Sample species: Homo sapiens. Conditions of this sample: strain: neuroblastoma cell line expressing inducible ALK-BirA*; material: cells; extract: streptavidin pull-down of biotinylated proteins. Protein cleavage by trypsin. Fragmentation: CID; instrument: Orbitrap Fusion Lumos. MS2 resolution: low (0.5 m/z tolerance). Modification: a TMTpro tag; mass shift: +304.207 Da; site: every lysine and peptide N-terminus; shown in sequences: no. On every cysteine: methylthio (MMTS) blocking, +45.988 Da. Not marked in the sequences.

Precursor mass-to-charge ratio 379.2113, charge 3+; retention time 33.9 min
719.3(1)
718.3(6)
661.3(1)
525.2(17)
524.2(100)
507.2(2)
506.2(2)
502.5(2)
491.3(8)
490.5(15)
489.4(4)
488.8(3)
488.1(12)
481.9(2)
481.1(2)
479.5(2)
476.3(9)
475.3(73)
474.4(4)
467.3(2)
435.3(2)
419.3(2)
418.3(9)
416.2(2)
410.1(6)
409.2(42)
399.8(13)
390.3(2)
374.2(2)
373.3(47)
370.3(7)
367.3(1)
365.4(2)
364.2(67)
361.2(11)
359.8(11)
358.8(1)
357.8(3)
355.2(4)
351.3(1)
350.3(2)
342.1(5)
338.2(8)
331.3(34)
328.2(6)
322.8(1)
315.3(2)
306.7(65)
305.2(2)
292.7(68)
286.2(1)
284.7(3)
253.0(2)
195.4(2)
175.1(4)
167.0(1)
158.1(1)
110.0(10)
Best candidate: LGHDAYR (confidence 99%)
Mods: only the fixed ones
Chemical formula: C44[13C]7H79N13[15N]2O14
Matched intensity: 73%
Cleavages seen: 6 of 6
Species: Homo sapiens
Measured neutral mass: 1134.612 Da
Stretches of unproven order: none
Ions assigned: 175.1 -> y(1), 338.2 -> y(2), 409.2 -> y(3), 524.2 -> y(4), 331.3 -> y(5)^2, 718.3 -> y(6), 359.8 -> y(6)^2, 418.3 -> b(1), 475.3 -> b(2), 306.7 -> b(3)^2, 364.2 -> b(4)^2, 399.8 -> b(5)^2, 355.2 -> b(4)-18^2, 390.3 -> a(1), 373.3 -> p-18^3, 110.0 -> H immonium, 410.1 -> y(3) isotope, 419.3 -> b(1) isotope, 476.3 -> b(2) isotope, 525.2 -> y(4) isotope, 719.3 -> y(6) isotope